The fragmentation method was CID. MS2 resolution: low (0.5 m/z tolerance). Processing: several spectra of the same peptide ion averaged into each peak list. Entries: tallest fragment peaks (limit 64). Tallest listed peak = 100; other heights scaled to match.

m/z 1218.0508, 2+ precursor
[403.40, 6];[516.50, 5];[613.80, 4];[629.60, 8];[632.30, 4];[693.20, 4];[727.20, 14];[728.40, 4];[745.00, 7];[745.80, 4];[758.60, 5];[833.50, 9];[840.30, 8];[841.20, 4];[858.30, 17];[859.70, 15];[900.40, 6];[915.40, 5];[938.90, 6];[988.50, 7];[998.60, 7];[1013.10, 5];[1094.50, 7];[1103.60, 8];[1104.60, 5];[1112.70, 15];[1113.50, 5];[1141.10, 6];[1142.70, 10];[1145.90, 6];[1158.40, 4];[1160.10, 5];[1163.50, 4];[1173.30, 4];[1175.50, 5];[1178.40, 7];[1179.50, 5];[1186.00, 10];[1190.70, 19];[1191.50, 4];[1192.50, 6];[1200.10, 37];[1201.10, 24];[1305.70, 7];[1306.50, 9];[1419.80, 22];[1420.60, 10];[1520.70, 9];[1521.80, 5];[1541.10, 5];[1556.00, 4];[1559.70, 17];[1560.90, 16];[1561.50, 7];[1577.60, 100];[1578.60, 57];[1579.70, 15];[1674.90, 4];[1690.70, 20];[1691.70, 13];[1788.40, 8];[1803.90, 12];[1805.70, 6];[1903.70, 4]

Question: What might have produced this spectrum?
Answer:
  EEDEELLGTNDSDETELLAGQK (prob. 0.99)

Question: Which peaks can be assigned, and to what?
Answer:
| m/z | ion |
|---|---|
| 403.40 | y4 |
| 516.50 | y5 |
| 629.60 | y6 |
| 758.60 | y7 |
| 859.70 | y8 |
| 1103.60 | y10 |
| 1190.70 | y11 |
| 1305.70 | y12 |
| 1419.80 | y13 |
| 1520.70 | y14 |
| 1577.60 | y15 |
| 1690.70 | y16 |
| 1803.90 | y17 |
| 632.30 | b5 |
| 858.30 | b7 |
| 915.40 | b8 |
| 727.20 | b6-H2O |
| 840.30 | b7-H2O |
| 998.60 | b9-H2O |
| 1112.70 | b10-H2O |
| 1559.70 | y15-H2O or b14-NH3 |
| 841.20 | b7-H2O 13C |
| 1104.60 | y10 13C |
| 1191.50 | y11 13C |
| 1521.80 | y14 13C |
| 1578.60 | y15 13C |
| 1691.70 | y16 13C |

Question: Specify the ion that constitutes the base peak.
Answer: The ion at m/z 1577.60 is y15, corresponding to the last 15 residues (GTNDSDETELLAGQK), charge 1+.

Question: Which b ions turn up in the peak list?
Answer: b5, b7 and b8.

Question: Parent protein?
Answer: Protein YIPF1 (Yipf1, Q6P6G5), residues 50 to 71.

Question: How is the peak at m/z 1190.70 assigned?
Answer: At m/z 1190.70 the ion is y11, which denotes the last 11 residues (SDETELLAGQK), charge 1+.